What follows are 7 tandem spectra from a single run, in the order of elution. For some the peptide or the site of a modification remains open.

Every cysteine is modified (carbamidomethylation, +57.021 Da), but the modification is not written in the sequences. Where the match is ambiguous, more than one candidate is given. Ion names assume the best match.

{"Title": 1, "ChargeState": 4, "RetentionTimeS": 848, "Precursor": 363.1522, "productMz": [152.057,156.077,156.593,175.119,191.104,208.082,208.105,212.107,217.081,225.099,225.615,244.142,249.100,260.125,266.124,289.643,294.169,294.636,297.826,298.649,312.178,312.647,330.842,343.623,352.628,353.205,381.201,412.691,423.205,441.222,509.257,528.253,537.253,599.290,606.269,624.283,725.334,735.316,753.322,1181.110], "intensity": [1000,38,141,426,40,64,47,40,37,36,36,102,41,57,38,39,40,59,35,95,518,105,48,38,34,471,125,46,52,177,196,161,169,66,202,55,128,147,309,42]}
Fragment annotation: y2 312.18; a3 353.21; y1 175.12; b7-H3PO4 753.32; y3 441.22; b5-H3PO4 537.25; y4 528.25; y2 2+ 156.59; b3 381.20; b6-H3PO4 2+ 312.65; b2 244.14; y5 599.29; b6-H3PO4 624.28; b8-H3PO4 2+ 412.69; y2-H2O 294.17; b3 2+ 191.10; y3-H2O 2+ 212.11; internal-SE 217.08; b4-H3PO4 2+ 225.62; internal-SH 225.10; b6-H2O 2+ 352.63
Ranked matches: {"RSHS[Phospho]SSEASEHR": "leaning", "RSHSSS[Phospho]EASEHR": "doubtful", "RSHSS[Phospho]SEASEHR": "doubtful"}
The fragments leave the site open.

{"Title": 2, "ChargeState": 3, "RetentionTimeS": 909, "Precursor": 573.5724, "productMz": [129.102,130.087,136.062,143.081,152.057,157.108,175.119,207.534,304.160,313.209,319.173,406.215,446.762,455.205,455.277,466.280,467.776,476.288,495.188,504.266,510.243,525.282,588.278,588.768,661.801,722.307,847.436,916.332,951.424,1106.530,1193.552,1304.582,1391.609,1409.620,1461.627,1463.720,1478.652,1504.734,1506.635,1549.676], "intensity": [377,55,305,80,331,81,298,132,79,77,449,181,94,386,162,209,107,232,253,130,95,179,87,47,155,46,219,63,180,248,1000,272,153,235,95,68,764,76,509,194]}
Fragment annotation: y11 1193.55; y14-H3PO4 1478.65; y3 319.17; y1 175.12; y12-H2O 1304.58; y10 1106.53; y13 1409.62; y7 847.44; y15-H3PO4 1549.68; y12 2+ 661.80; y13-H2O 1391.61; y9 2+ 510.24; y11-H2O 2+ 588.28; y1-H2O 157.11; b2 143.08; y11-NH3 2+ 588.77
Ranked matches: {"AAS[Phospho]SESSGDREKDSGR": "tentative", "AASS[Phospho]ESSGDREKDSGR": "tentative"}
The fragments leave the site open.

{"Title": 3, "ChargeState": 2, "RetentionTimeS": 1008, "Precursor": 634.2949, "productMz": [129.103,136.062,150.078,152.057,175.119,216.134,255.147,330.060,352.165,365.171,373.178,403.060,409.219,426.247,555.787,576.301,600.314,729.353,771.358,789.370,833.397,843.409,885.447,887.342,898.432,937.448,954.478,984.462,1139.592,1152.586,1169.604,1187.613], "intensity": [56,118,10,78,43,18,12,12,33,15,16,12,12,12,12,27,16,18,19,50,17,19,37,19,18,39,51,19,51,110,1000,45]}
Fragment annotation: y9-H3PO4 954.48; y1 175.12; y8 885.45; b9-H3PO4 898.43; y7 729.35; b2 216.13; y6 600.31; y2-NH3 255.15; y4-NH3 409.22; y4 426.25
Ranked matches: {"SKS[Phospho]RESSPGPR": "fairly confident"}

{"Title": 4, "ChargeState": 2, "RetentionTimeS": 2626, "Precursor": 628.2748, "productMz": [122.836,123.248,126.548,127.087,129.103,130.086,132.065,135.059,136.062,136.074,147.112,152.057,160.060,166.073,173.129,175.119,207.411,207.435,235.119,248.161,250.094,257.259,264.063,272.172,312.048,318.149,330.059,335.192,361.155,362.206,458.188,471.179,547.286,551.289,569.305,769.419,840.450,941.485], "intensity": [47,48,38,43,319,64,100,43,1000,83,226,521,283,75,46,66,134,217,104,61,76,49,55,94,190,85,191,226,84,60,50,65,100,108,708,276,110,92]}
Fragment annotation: y5 569.31; y1-H2O 129.10; y7 769.42; y3 335.19; y1 147.11; y8 840.45; y5-H2O 551.29; y1-NH3 130.09; y2 248.16
Ranked matches: {"S[Phospho]M[Oxidation]TASLPHSTK": "fairly confident"}

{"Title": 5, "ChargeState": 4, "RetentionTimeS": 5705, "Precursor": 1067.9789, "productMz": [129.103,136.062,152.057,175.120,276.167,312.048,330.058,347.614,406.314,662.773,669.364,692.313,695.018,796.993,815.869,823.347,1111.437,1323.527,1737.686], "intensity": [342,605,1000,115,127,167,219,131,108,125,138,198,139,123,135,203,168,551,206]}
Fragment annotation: y11 1323.53; y15 1737.69; y7 823.35; y6 692.31; y9 1111.44; y2 276.17; y1 175.12
Ranked matches: {"KPS[Phospho]ELNGEASKSQEM[Oxidation]VHLVNKEPSETPDQCMTADETR": "doubtful", "KPSELNGEASKS[Phospho]QEM[Oxidation]VHLVNKEPSETPDQCMTADETR": "doubtful", "KPSELNGEAS[Phospho]KSQEM[Oxidation]VHLVNKEPSETPDQCMTADETR": "doubtful"}
The fragments leave the site open.

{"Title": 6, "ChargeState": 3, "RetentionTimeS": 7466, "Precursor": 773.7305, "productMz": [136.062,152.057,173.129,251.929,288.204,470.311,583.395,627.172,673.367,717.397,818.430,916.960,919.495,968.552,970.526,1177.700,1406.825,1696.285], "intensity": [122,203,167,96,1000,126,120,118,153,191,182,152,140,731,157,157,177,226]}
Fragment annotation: y2 288.20; b10 968.55; y7 717.40; y8 818.43; a2 173.13; y9 919.50; b4 470.31; b5 583.40
Ranked matches: {"TVIRLPSGSGPAS[Phospho]PTTGSAVDIR": "fairly confident"}

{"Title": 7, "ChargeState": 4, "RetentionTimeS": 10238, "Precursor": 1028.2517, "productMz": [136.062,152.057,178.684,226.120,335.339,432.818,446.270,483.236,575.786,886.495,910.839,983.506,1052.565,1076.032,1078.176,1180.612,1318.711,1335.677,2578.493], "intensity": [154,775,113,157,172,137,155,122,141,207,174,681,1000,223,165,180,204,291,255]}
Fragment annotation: y10-H3PO4 1052.57; b19 2+ 983.51; b13 1335.68; y8 886.50; y12-H3PO4 1180.61; internal-PQ 226.12; y4 446.27; y10 2+ 575.79
Ranked matches: {"GVHKEGSLGDELLPLGYAEPEPQEGASAGAPS[Phospho]PTLELASR": "tentative"}

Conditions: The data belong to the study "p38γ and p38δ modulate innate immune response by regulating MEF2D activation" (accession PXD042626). The biological material was derived from Mus musculus. For digestion, trypsin was used. Instrument: Q Exactive HF.